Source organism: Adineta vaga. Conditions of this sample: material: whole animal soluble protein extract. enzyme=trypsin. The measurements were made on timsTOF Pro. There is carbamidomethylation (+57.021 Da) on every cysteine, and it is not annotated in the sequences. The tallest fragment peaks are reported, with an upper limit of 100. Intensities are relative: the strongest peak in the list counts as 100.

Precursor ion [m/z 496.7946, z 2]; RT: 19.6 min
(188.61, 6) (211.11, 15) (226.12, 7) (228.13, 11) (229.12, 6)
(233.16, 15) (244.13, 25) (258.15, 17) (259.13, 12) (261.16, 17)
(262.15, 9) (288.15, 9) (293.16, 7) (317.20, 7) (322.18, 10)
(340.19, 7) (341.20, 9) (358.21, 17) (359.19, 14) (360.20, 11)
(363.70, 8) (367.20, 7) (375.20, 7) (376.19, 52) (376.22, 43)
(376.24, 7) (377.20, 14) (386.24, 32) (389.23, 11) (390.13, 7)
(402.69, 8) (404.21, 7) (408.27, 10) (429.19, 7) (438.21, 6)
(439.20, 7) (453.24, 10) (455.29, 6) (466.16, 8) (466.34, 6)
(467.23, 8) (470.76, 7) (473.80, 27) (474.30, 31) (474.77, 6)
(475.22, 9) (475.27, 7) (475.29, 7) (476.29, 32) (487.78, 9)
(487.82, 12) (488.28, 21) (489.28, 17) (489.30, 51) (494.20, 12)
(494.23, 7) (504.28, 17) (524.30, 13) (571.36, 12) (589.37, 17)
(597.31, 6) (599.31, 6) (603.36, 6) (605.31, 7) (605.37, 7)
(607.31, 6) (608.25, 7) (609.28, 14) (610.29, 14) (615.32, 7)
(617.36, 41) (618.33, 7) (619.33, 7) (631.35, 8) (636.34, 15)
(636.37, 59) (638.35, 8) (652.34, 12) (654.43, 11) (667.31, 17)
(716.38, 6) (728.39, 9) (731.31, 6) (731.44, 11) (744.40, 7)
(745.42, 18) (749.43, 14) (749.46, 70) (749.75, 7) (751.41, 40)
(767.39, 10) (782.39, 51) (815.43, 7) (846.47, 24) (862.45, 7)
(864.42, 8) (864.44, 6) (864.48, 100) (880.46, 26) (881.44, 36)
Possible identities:
1. KDLFIQTK 99%
Modifications: none
Theoretical neutral mass: 991.5702 Da
Mass error: +4.4 ppm
Intensity explained: 41%
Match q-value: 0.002
Precursor neutral mass: 991.575 Da
Order not shown by the fragments: none
Assignments:
y3 376.22
y4 489.30
y5 636.37
y6 749.46
y7 864.48
b2 244.13
b4 504.28
b5 617.36
b6 745.42
b7 846.47
y3-H2O 358.21
y3-NH3 359.19
y6-H2O 731.44
b2-H2O 226.12
b3-NH3 340.19
b6-NH3 728.39
a4 476.29
a5 589.37
p-NH3^2 488.28
DLF internal 376.19